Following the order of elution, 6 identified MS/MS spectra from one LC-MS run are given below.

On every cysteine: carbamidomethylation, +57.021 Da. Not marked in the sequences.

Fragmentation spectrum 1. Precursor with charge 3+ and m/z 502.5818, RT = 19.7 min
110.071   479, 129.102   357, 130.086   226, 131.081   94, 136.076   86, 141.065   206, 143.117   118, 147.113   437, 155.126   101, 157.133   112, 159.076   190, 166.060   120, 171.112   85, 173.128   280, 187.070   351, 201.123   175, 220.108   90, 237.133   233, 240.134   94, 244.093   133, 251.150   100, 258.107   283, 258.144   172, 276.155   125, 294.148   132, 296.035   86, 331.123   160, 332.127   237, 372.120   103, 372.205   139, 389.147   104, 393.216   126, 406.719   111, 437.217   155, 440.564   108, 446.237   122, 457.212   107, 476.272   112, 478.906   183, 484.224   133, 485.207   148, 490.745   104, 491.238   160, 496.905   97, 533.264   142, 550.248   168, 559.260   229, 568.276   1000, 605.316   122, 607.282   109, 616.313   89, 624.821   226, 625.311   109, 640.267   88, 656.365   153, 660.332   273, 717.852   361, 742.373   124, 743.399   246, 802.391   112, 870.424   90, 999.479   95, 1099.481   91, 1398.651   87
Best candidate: ADALHQQHESLEK [0.99]
Intensity explained: 61%
Neutral mass: 1504.724 Da
Peak assignments: 110.07 [immonium H], 129.10 [y1-H2O], 130.09 [y1-NH3], 147.11 [y1], 159.08 [a2], 173.13 [internal-SL-CO], 187.07 [b2], 201.12 [internal-SL], 251.15 [internal-LH], 258.11 [b3], 258.14 [y2-H2O], 276.16 [y2], 440.56 [y11 3+], 476.27 [y4], 478.91 [y12 3+], 490.75 [y8-H2O 2+], 491.24 [y8-NH3 2+], 496.91 [parent-NH3 3+], 550.25 [b10-H2O 2+], 559.26 [b10 2+], 568.28 [y9 2+], 605.32 [y5], 607.28 [b11-NH3 2+], 616.31 [y10-NH3 2+], 624.82 [y10 2+], 660.33 [y11 2+], 717.85 [y12 2+], 742.37 [y6], 870.42 [y7], 1099.48 [b10-H2O]

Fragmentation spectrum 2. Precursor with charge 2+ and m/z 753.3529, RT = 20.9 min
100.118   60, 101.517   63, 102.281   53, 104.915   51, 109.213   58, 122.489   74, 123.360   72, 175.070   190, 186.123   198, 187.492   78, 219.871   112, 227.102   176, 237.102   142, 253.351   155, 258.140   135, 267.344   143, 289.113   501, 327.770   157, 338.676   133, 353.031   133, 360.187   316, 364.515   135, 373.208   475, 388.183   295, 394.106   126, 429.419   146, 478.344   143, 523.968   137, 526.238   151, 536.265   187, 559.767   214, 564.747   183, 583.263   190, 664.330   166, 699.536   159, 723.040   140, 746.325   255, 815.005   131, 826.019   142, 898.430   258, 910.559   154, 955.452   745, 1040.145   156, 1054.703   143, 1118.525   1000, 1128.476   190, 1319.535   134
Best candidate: SSNVYGPHQYPEK [0.99]
Intensity explained: 53%
Neutral mass: 1504.691 Da
Peak assignments: 175.07 [b2], 227.10 [internal-PE], 258.14 [y2-H2O], 289.11 [b3], 360.19 [a4], 373.21 [y3], 388.18 [b4], 526.24 [internal-PHQY], 536.27 [y4], 559.77 [y9 2+], 664.33 [y5], 898.43 [y7], 955.45 [y8], 1118.53 [y9]

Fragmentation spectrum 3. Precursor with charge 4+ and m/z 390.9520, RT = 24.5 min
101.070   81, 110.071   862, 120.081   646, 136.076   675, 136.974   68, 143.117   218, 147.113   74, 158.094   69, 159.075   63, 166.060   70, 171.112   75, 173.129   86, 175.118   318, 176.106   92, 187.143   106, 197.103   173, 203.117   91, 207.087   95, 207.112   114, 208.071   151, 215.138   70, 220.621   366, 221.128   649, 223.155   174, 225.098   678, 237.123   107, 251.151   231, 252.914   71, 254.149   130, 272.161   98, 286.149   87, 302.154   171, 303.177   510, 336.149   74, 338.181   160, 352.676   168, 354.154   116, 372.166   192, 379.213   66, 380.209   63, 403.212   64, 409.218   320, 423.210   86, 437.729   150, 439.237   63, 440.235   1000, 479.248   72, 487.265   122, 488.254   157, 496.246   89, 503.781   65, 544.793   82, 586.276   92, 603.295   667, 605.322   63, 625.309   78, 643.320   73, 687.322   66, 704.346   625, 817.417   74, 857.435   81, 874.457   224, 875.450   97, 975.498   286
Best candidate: TFSHITGLTYHQR [0.99]
Intensity explained: 85%
Neutral mass: 1559.779 Da
Peak assignments: 101.07 [immonium Q], 110.07 [immonium H], 120.08 [immonium F], 136.08 [immonium Y], 143.12 [internal-GL-CO], 158.09 [y1-NH3], 159.08 [internal-TG], 171.11 [internal-GL], 175.12 [y1], 187.14 [internal-IT-CO], 197.10 [internal-SH-CO], 207.09 [internal-SH-H2O], 215.14 [internal-IT], 220.62 [y3 2+], 221.13 [a2], 223.16 [internal-HI-CO], 225.10 [internal-SH], 251.15 [internal-HI], 254.15 [internal-ITG-H2O], 272.16 [internal-ITG], 286.15 [y2-NH3], 302.15 [y4 2+], 303.18 [y2], 336.15 [b3], 338.18 [internal-SHI], 352.68 [y5 2+], 354.15 [internal-FSH-H2O], 372.17 [internal-FSH], 409.22 [y6 2+], 423.21 [y3-NH3], 437.73 [y7 2+], 440.24 [y3], 479.25 [y8-H2O 2+], 488.25 [y8 2+], 544.79 [y9 2+], 586.28 [y4-NH3], 603.30 [y4], 687.32 [y5-NH3], 704.35 [y5], 874.46 [y7], 975.50 [y8]

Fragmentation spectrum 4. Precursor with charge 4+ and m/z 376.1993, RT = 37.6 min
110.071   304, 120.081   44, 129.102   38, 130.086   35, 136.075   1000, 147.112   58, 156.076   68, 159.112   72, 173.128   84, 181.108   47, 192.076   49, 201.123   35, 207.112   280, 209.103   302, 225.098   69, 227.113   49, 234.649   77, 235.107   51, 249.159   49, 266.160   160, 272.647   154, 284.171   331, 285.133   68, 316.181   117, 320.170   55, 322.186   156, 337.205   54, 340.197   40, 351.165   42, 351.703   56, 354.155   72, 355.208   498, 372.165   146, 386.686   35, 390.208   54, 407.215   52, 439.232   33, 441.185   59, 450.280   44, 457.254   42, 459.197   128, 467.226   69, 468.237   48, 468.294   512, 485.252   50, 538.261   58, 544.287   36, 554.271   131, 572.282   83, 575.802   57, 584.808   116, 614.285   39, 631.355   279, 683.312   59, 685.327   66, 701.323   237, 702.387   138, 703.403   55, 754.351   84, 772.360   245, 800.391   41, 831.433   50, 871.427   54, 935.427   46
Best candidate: VSFHSLEAYLAHK [0.99]
Intensity explained: 77%
Neutral mass: 1500.768 Da
Peak assignments: 110.07 [immonium H], 120.08 [immonium F], 129.10 [y1-H2O], 130.09 [y1-NH3], 136.08 [immonium Y], 147.11 [y1], 159.11 [a2], 173.13 [internal-SL-CO], 181.11 [internal-AH-CO], 201.12 [internal-SL], 207.11 [internal-SF-CO], 209.10 [internal-AH], 225.10 [internal-HS], 227.11 [b4-H2O 2+], 234.65 [y4 2+], 235.11 [internal-SF], 266.16 [y2-H2O], 284.17 [y2], 285.13 [internal-FH], 316.18 [y5 2+], 322.19 [internal-LAH], 351.70 [y6 2+], 354.16 [internal-SFH-H2O], 355.21 [y3], 372.17 [internal-SFH], 390.21 [y10 3+], 407.22 [y7-H2O 2+], 439.23 [y11 3+], 450.28 [y4-H2O], 459.20 [internal-SFHS], 467.23 [internal-HSLE], 468.24 [y12 3+], 468.29 [y4], 485.25 [internal-FHSL], 575.80 [y10-H2O 2+], 584.81 [y10 2+], 631.36 [y5], 702.39 [y6], 800.39 [b7], 831.43 [y7], 871.43 [b8]

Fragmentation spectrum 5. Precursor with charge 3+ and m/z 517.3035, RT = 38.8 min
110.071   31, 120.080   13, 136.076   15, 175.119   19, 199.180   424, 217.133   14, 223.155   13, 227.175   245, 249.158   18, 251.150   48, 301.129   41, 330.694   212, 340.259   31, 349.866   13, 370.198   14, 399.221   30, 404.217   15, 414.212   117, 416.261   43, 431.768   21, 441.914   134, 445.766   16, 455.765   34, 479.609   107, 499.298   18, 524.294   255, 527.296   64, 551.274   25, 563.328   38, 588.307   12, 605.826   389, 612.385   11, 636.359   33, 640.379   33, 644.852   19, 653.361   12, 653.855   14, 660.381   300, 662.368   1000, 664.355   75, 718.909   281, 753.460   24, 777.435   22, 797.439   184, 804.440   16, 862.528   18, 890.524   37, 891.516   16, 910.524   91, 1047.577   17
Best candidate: LLLYHLHPFLQR [0.99]
Intensity explained: 94%
Neutral mass: 1548.889 Da
Peak assignments: 110.07 [immonium H], 120.08 [immonium F], 136.08 [immonium Y], 175.12 [y1], 199.18 [a2], 223.16 [internal-HL-CO], 227.18 [b2], 251.15 [internal-HL], 301.13 [internal-YH], 330.69 [y5 2+], 340.26 [b3], 399.22 [y6 2+], 404.22 [y9 3+], 414.21 [internal-LYH], 416.26 [y3], 441.91 [y10 3+], 445.77 [b7 2+], 455.77 [y7 2+], 479.61 [y11 3+], 524.29 [y8 2+], 527.30 [internal-LLYH], 551.27 [internal-YHLH], 563.33 [y4], 605.83 [y9 2+], 612.39 [a5], 640.38 [b5], 653.86 [y10-NH3 2+], 660.38 [y5], 662.37 [y10 2+], 718.91 [y11 2+], 753.46 [b6], 797.44 [y6], 862.53 [a7], 890.52 [b7], 910.52 [y7], 1047.58 [y8]

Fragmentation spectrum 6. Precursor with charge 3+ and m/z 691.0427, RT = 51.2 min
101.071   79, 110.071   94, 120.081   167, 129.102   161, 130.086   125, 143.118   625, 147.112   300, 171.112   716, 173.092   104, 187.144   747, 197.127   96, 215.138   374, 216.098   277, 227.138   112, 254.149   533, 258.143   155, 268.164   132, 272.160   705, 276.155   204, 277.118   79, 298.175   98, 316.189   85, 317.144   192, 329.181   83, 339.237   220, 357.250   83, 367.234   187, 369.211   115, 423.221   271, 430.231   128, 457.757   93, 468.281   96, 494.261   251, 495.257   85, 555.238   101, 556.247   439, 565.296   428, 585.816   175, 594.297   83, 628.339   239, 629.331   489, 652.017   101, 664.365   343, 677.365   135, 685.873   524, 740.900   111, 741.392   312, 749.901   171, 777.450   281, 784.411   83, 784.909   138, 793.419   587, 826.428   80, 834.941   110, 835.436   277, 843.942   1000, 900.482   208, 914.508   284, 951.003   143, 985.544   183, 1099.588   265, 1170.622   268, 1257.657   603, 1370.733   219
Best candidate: VATLTSQLSANAHLVAAFEK [0.99]
Intensity explained: 89%
Neutral mass: 2070.106 Da
Peak assignments: 101.07 [immonium Q], 110.07 [immonium H], 120.08 [immonium F], 129.10 [y1-H2O], 130.09 [y1-NH3], 143.12 [a2], 147.11 [y1], 171.11 [b2], 173.09 [internal-AT], 187.14 [internal-TL-CO], 197.13 [internal-TL-H2O], 215.14 [internal-TL], 216.10 [internal-SQ], 254.15 [b3-H2O], 258.14 [y2-H2O], 272.16 [b3], 276.16 [y2], 277.12 [internal-FE], 298.18 [internal-TLT-H2O], 316.19 [internal-TLT], 317.14 [internal-TSQ], 329.18 [internal-SQL], 367.23 [b4-H2O], 423.22 [y3], 430.23 [internal-LTSQ], 457.76 [y8 2+], 468.28 [b5-H2O], 494.26 [y4], 565.30 [y5], 585.82 [y11 2+], 629.33 [y12 2+], 664.37 [y6], 677.37 [y13-NH3 2+], 685.87 [y13 2+], 740.90 [y14-H2O 2+], 741.39 [y14-NH3 2+], 749.90 [y14 2+], 777.45 [y7], 784.41 [y15-H2O 2+], 784.91 [y15-NH3 2+], 793.42 [y15 2+], 834.94 [y16-H2O 2+], 835.44 [y16-NH3 2+], 843.94 [y16 2+], 900.48 [y17 2+], 914.51 [y8], 951.00 [y18 2+], 985.54 [y9], 1099.59 [y10], 1170.62 [y11], 1257.66 [y12], 1370.73 [y13]

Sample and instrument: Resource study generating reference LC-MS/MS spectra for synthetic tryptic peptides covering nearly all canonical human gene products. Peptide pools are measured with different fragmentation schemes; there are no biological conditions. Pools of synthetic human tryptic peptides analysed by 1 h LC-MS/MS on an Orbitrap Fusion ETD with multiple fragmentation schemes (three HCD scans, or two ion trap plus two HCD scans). Recorded for this sample: run type: standard. Fragmentation type: HCD. Origin: chemical peptide synthesis.